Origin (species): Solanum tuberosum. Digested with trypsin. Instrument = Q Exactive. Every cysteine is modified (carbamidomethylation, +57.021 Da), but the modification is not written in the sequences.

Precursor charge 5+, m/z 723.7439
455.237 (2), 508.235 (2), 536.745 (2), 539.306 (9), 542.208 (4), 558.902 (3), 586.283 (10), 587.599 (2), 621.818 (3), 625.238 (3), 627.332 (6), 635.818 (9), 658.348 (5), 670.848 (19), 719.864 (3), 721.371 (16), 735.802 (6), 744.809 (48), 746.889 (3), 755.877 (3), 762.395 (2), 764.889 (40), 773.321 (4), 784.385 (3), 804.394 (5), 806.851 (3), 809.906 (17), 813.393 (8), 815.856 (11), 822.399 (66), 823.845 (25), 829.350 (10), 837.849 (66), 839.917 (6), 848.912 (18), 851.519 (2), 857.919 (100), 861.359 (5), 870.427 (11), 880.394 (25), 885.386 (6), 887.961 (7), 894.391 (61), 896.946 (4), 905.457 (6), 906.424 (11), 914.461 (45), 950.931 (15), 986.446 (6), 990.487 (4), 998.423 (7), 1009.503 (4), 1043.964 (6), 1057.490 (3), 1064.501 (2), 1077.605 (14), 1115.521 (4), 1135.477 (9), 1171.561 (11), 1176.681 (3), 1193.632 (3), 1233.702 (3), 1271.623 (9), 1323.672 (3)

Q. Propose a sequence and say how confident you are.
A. [-17.0265]-QDFNHVHHHHTDWIIADSTSNIRPDELSGPR
ID confidence: 99%
Not ruled out: none found

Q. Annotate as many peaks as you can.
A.
658.348: y6
870.427: y8
627.332: y11^2
670.848: y12^2
721.371: y13^2
764.889: y14^2
822.399: y15^2
857.919: y16^2
914.461: y17^2
625.238: b5
861.359: b7
998.423: b8
1135.477: b9
744.809: b12^2
837.849: b13^2
558.902: b13^3
894.391: b14^2
950.931: b15^2
986.446: b16^2
1043.964: b17^2
1009.503: y9-NH3
1323.672: y12-NH3
755.877: y14-H2O^2
813.393: y15-H2O^2
848.912: y16-H2O^2
905.457: y17-H2O^2
735.802: b12-H2O^2
885.386: b14-H2O^2

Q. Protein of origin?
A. non-specific serine/threonine protein kinase (SERK3, S5YNV6), residues 585 to 615; the same sequence is also encoded elsewhere (other genes: 4).